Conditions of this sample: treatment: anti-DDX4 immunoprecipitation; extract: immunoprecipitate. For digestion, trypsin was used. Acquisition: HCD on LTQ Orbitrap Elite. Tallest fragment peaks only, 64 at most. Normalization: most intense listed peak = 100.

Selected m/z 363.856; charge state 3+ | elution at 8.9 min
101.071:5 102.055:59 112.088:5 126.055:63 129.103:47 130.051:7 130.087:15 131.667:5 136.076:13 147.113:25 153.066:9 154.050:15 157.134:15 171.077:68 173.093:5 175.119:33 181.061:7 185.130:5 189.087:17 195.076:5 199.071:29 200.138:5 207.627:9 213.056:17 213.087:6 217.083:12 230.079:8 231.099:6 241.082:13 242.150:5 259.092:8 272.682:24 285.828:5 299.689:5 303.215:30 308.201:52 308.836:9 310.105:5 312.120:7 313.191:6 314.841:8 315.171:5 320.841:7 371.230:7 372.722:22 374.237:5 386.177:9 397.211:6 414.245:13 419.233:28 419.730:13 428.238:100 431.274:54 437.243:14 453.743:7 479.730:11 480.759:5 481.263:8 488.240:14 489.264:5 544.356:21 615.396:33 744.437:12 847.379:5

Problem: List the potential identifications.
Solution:
1. ESEEALQKR [near certain, 99%]

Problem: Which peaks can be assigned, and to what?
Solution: y7-H2O++ 428.24 | a1 102.06 | y3 431.27 | y5++ 308.20 | y1 175.12 | y5 615.40 | y2 303.22 | b2-H2O 199.07 | y4++ 272.68 | y6++ 372.72 | y4 544.36 | a2 189.09 | internal-AL-CO 157.13 | y7++ 437.24 | y3-NH3 414.25 | internal-EE-H2O 241.08 | y6 744.44 | b2 217.08 | y3-NH3++ 207.63 | internal-EE 259.09 | y8+++ 320.84 | internal-EE-CO 231.10 | internal-LQ 242.15 | imm(R-NH3) 112.09 | y8++ 480.76 | y5-NH3++ 299.69 | internal-AL 185.13 | imm(Q) 101.07